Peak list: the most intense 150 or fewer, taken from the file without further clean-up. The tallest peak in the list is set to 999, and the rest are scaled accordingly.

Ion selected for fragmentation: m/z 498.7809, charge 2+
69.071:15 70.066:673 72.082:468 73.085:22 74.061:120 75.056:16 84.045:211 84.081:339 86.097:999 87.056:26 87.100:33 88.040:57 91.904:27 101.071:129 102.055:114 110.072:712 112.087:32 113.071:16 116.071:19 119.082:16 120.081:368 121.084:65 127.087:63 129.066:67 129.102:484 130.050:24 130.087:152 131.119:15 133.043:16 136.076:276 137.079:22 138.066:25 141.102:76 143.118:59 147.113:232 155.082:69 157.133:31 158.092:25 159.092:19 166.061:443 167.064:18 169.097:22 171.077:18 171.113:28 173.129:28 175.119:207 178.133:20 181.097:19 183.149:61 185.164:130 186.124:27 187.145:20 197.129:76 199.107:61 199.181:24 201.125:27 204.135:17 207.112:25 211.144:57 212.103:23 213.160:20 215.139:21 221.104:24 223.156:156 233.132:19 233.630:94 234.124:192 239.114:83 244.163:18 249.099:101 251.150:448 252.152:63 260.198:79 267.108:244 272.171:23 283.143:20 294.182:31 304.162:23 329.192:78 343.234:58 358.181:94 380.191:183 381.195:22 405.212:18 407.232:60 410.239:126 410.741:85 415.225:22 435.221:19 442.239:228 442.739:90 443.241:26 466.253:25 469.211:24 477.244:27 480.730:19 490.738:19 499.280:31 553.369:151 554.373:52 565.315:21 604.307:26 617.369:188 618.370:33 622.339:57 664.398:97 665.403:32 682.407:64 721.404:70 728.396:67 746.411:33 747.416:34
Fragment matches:
147.11,y1 +K
260.20,y2 +L
407.23,y3 +M[Oxidation]
617.37,y5 +PI
746.41,y6 +E
442.24,y7^2+ +H
251.15,b2 +IH
380.19,b3 +E
477.24,b4 +P
129.10,y1-H2O
130.09,y1-NH3
343.23,y3-CH4SO
553.37,y5-CH4SO
728.40,y6-H2O
410.24,y7-CH4SO^2+
223.16,a2
358.18,int PIM[Oxidation]
70.07,imm P
84.05,imm E-H2O
84.08,imm K-NH3
86.10,imm L/I
102.06,imm E
110.07,imm H
87.10,imm L/I 13C
252.15,b2 13C
381.20,b3 13C
410.74,y7-CH4SO^2+ 13C
442.74,y7^2+ 13C
443.24,y7^2+ 13C2
554.37,y5-CH4SO 13C
618.37,y5 13C
Ranked matches: {"IHEPIM[Oxidation]LK": "very high, 99%"}
Modifications: oxidation on M6 | Calculated monoisotopic mass: 995.5474 Da | Precursor error: -0.1 ppm | Share of listed intensity explained: 55% | Backbone bonds with an ion: 7 of 7 | Protein match: Eukaryotic translation initiation factor 3 subunit A (EIF3A, Q14152) | Location: 46-53 | Organism: Homo sapiens | Order not fixed by the main ion series: none

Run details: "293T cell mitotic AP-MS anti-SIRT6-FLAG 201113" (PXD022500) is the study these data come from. organism=Homo sapiens. Conditions of this sample: strain: HEK293T; material: cells; treatment: paclitaxel (mitotic arrest); time: mitosis; medium: DMEM with 10% fetal bovine serum; extract: anti-FLAG immunoprecipitation, in-gel digest. The protease here was trypsin. Instrument: Q Exactive HF; fragmentation: HCD.